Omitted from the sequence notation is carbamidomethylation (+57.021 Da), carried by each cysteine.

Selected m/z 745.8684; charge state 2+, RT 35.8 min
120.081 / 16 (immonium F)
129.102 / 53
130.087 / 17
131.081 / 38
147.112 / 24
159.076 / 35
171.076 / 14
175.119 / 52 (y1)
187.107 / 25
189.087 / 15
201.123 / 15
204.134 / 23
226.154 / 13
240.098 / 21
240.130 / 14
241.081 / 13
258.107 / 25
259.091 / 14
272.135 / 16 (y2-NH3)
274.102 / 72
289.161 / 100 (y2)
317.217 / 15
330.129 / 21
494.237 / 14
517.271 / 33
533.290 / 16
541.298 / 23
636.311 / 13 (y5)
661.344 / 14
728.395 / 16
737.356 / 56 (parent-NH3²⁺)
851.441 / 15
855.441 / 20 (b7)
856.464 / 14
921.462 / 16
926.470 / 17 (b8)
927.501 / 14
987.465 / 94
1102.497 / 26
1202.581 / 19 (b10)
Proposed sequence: RQQAELEAFENR
Confidence: 0.90
Runners-up: none found
Mods: none; Theoretical neutral mass: 1489.7274 Da; Matched intensity: 29%; Backbone bonds with an ion: 4 of 11; Taxon: Mus musculus; Precursor neutral mass: 1489.722 Da; Residues whose order the peaks leave open: R1-E7, F9-E10

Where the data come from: Material from Mus musculus was analysed. Cleavage enzyme: trypsin. The peptide ions were fragmented by HCD; the mass spectrometer was Q Exactive HF.